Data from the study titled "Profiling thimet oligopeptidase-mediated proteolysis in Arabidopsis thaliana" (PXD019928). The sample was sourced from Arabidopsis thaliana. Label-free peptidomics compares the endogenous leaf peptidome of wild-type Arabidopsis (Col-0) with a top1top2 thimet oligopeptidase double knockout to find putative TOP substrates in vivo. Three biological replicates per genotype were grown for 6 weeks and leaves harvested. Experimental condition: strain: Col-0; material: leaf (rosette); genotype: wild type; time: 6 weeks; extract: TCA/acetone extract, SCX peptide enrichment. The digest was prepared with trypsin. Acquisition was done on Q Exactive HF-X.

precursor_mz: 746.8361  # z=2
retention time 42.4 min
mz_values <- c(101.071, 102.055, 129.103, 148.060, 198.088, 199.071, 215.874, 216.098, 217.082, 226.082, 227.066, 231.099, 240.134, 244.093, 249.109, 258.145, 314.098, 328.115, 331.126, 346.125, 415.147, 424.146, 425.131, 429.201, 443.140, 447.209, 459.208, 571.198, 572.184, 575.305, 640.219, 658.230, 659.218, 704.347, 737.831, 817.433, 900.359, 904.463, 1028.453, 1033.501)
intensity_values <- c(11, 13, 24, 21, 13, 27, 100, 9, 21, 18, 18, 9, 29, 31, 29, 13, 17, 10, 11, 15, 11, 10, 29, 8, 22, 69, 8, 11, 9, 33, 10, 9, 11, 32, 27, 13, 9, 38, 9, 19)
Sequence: QDSEESIEKPTTE
Reliability: 99%
Modifications: none; Mass error: -0.0 ppm; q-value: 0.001
Assignments:
* 148.060 = y1
* 249.109 = y2
* 447.209 = y4
* 575.305 = y5
* 704.347 = y6
* 817.433 = y7
* 904.463 = y8
* 1033.501 = y9
* 244.093 = b2
* 331.126 = b3
* 231.099 = y2-H2O
* 429.201 = y4-H2O
* 226.082 = b2-H2O
* 227.066 = b2-NH3
* 314.098 = b3-NH3
* 443.140 = b4-NH3
* 571.198 = b5-H2O
* 572.184 = b5-NH3
* 658.230 = b6-H2O
* 659.218 = b6-NH3
* 900.359 = b8-H2O
* 1028.453 = b9-H2O
* 101.071 = a1
* 216.098 = a2
* 737.831 = precursor-H2O++
* 199.071 = internal SE-H2O
* 217.082 = internal SE
* 240.134 = internal EK-H2O
* 258.145 = internal EK
* 328.115 = internal SEE-H2O
* 346.125 = internal SEE
* 459.208 = internal EESI
* 102.055 = immonium E